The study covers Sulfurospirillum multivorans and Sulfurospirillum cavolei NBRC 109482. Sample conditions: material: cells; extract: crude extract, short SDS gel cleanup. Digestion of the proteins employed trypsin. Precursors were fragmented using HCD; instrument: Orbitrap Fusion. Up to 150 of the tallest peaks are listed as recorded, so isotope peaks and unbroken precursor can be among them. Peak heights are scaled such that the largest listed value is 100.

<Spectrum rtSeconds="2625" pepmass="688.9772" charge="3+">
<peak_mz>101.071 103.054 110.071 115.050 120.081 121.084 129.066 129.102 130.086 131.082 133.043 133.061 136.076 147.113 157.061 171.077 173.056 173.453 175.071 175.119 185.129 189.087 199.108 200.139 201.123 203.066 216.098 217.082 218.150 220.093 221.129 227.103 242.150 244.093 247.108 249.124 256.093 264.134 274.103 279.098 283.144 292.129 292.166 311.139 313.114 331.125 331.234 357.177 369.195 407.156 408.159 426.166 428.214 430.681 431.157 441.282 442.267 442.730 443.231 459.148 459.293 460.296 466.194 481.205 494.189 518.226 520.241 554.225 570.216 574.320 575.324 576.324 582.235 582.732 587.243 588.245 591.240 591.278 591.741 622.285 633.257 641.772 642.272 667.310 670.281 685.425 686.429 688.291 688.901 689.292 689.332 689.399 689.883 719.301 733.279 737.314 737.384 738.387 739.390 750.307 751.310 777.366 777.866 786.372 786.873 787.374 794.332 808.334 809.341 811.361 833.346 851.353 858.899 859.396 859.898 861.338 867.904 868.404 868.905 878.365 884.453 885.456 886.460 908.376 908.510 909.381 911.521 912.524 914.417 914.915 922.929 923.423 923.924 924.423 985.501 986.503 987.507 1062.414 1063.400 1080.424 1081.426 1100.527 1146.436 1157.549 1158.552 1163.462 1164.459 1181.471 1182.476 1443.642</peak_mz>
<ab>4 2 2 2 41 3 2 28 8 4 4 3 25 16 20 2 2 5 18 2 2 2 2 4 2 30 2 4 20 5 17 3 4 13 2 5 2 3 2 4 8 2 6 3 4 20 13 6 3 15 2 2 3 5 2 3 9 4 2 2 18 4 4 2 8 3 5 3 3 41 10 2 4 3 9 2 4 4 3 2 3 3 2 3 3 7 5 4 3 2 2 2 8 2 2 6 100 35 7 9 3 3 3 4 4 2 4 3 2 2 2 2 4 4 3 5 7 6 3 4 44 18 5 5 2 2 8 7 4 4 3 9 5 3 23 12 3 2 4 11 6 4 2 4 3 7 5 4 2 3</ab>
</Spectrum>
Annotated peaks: y6 = 737.38, y7 = 884.45, imm F = 120.08, y5 = 574.32, y6 M+1 = 738.39, b2 = 203.07, y1-H2O = 129.10, imm Y = 136.08, y8 = 985.50, b3 = 331.13, y2 = 218.15, a2 = 175.07, y4 = 459.29, y7 M+1 = 885.46, internal TF-CO = 221.13, y1 = 147.11, internal DQY = 407.16, internal DQ = 244.09, y3 = 331.23, y8 M+1 = 986.50, b10 = 1080.42, y5 M+1 = 575.32, y4-NH3 = 442.27, y16-NH3²⁺ = 923.42, internal FY-CO = 283.14, b4 = 494.19, y1-NH3 = 130.09, y6 M+2 = 739.39, b11-H2O = 1163.46, y15²⁺ = 867.90, internal DQL = 357.18, b6 = 737.31, y15²⁺ M+1 = 868.40, b10 M+1 = 1081.43, internal YK = 292.17, y16-NH3²⁺ M+1 = 923.92, internal YDQL = 520.24, internal TF = 249.12, b8 = 908.38, b11-H2O M+1 = 1164.46, y7 M+2 = 886.46, b11 = 1181.47, y14²⁺ M+1 = 786.87, b10-NH3 = 1063.40, y15-H2O²⁺ M+1 = 859.40, y14²⁺ = 786.37, y7²⁺ = 442.73, y9 = 1100.53, internal DT = 217.08, b11²⁺ = 591.24, y4 M+1 = 460.30, imm Q = 101.07, y10 = 1157.55, b11-H2O²⁺ = 582.24, b3-H2O = 313.11, y15-H2O²⁺ = 858.90, internal YD = 279.10, internal QL = 242.15, a4 = 466.19, b7 = 794.33, y2-H2O = 200.14, y8 M+2 = 987.51, internal DQLA = 428.21, y15²⁺ M+2 = 868.91, y15-H2O²⁺ M+2 = 859.90, internal FYDQ = 554.23, y4-H2O = 441.28, y6²⁺ = 369.20, internal FY = 311.14, y14-H2O²⁺ = 777.37, internal QY-CO = 264.13, y16-H2O²⁺ = 922.93, y14-H2O²⁺ M+1 = 777.87, y10 M+1 = 1158.55, b11²⁺ M+1 = 591.74, imm F M+1 = 121.08, y13 = 1443.64, y16-NH3²⁺ M+2 = 924.42, b11-H2O²⁺ M+1 = 582.73, y2-NH3 = 201.12, internal FYD = 426.17, internal DG = 173.06, b11 M+1 = 1182.48, b5 = 622.29, b6-H2O = 719.30, internal GDT = 274.10, y14²⁺ M+2 = 787.37, b8 M+1 = 909.38, y7²⁺ M+1 = 443.23, internal DQY M+1 = 408.16, internal QY = 292.13, internal GDT-H2O = 256.09, internal LA = 185.13, y5 M+2 = 576.32, internal DT-CO = 189.09, b10-H2O = 1062.41, internal DQ-CO = 216.10
Candidate sequences:
#1 SDQYKDGNGDTFYDQLAK, 0.99
Modifications: none
Bonds covered: 16 of 17
Taxon: Sulfurospirillum multivorans
Measured neutral mass: 2063.910 Da